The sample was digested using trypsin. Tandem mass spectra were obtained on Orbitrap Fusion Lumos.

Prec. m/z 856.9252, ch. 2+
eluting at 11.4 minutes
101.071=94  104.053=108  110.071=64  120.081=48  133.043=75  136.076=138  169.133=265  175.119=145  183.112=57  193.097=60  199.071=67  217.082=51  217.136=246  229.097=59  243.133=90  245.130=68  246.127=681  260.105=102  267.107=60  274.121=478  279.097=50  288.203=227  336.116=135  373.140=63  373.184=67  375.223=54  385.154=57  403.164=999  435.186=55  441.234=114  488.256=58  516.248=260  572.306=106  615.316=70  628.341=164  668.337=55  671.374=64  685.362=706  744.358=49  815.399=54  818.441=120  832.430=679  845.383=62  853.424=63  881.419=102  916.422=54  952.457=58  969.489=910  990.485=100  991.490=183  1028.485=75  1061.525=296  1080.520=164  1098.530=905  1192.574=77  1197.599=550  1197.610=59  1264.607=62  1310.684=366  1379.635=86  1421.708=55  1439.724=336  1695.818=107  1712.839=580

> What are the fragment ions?
y1 175.12; y2 288.20; y5 628.34; y6 685.36; y7 832.43; y8 969.49; y9 1098.53; y10 1197.60; y11 1310.68; y12 1439.72; b2 274.12; b3 403.16; b4 516.25; b5 615.32; b6 744.36; b7 881.42; b8 1028.49; y6-NH3 668.34; y7-NH3 815.40; y8-NH3 952.46; y9-H2O 1080.52; y12-H2O 1421.71; b3-H2O 385.15; a1 133.04; a2 246.13; a4 488.26; a7 853.42; precursor 1712.84; internal-LE 243.13; internal-EH 267.11; Imm-H 110.07; Imm-F 120.08

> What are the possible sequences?
C[Carbamidomethyl]LELVEHFGPNELR (99%)